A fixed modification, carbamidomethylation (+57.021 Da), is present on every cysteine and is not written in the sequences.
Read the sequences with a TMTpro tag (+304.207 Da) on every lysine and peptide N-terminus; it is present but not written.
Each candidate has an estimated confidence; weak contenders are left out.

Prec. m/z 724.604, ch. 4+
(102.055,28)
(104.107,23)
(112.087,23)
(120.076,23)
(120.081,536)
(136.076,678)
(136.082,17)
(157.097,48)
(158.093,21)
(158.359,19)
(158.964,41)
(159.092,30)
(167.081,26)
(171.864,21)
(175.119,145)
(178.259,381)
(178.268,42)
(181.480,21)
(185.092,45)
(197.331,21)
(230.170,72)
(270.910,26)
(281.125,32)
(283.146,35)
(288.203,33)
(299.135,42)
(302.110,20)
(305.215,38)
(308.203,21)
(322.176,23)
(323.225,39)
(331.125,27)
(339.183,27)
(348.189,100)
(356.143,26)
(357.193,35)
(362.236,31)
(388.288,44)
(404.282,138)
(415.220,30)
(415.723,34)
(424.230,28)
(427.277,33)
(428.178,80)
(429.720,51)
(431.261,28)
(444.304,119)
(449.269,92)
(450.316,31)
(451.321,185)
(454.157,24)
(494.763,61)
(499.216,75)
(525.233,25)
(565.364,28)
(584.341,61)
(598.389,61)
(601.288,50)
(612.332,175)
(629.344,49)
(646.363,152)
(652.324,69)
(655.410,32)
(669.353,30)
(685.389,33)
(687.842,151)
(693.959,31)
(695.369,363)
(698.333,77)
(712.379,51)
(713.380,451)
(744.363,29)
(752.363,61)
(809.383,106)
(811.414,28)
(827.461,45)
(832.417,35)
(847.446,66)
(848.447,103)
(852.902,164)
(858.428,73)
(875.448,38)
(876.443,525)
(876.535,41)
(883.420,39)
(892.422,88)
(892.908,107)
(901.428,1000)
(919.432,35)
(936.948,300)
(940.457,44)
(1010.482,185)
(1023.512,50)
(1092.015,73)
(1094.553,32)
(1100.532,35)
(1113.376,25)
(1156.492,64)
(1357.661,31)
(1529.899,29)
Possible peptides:
1) GSYTYFAPSNEAWENLDSDIRR - almost certain
Chemical formula: C122[13C]7H188N32[15N]2O42 | Calculated monoisotopic mass: 2894.3796 Da | Intensity explained: 73% | Bonds covered: 16 of 21 | Protein's organism: Mus musculus | Residues whose order the peaks leave open: W13-E14, N15-D17, S18-D19, I20-R21
Fragment assignments: y15++ at 901.428, immonium Y at 136.076, immonium F at 120.081, b5 at 876.443, b4 at 713.380, b4-H2O at 695.369, y16++ at 936.948, y17++ at 1010.482, b3 at 612.332, y14++ at 852.902, y5 at 646.363, y11++ at 687.842, y1 at 175.119, y3 at 444.304, y15-NH3++ at 892.908, y13++ at 809.383, a5 at 848.447, b2 at 449.269, y15-H2O++ at 892.422, PSNE internal at 428.178, PSNEA internal at 499.216, b5-H2O at 858.428, y18++ at 1092.015, y10++ at 652.324, y12++ at 752.363, a3 at 584.341, y8++ at 494.763, b6 at 1023.512, y15+++ at 601.288, PS-CO internal at 157.097, PS internal at 185.092, PSN internal at 299.135, whole tag at 305.215, y9-NH3 at 1100.532, a4 at 685.389, y3-NH3 at 427.277, b7 at 1094.553, PSN-H2O internal at 281.125, y11-NH3 at 1357.661, b1 at 362.236, immonium W at 159.092, y6-NH3 at 744.363, immonium E at 102.055, b2-H2O at 431.261, SNE internal at 331.125, PS-H2O internal at 167.081, immonium R-NH3 at 112.087, y1-NH3 at 158.093

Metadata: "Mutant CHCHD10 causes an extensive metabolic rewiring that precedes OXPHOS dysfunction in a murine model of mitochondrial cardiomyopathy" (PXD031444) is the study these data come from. The origin of the sample is Mus musculus. The study asks how mutant CHCHD10 drives metabolic rewiring and the mitochondrial integrated stress response in the heart before bioenergetic failure. Heart tissue from CHCHD10 knock-in mutant mice and wild-type controls was profiled by proteomics. The peptides result from digestion with trypsin. MS instrument: Orbitrap Fusion Lumos | fragmentation: HCD.